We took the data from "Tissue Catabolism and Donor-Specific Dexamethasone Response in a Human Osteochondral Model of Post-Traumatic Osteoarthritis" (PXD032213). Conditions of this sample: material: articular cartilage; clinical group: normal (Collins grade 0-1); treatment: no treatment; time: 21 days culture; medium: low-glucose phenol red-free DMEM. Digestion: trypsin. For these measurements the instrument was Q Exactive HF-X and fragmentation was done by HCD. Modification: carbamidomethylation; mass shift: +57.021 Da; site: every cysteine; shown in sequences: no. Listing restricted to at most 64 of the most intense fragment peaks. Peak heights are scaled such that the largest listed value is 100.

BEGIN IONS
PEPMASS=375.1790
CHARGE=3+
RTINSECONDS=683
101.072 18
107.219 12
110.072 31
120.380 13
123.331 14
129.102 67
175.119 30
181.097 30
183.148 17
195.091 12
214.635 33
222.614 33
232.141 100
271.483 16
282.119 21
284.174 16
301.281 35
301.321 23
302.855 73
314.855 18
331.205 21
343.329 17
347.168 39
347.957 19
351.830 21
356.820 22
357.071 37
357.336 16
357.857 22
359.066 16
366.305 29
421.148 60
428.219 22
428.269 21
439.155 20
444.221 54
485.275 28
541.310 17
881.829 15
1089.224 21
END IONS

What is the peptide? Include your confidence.
1. EGHDLQPDGR | near certain

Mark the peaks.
{"101.072": "Imm-Q", "110.072": "Imm-H", "175.119": "y1+", "222.614": "y4++", "232.141": "y2+", "347.168": "y3+", "421.148": "b4-H2O+", "439.155": "b4+", "444.221": "y4+"}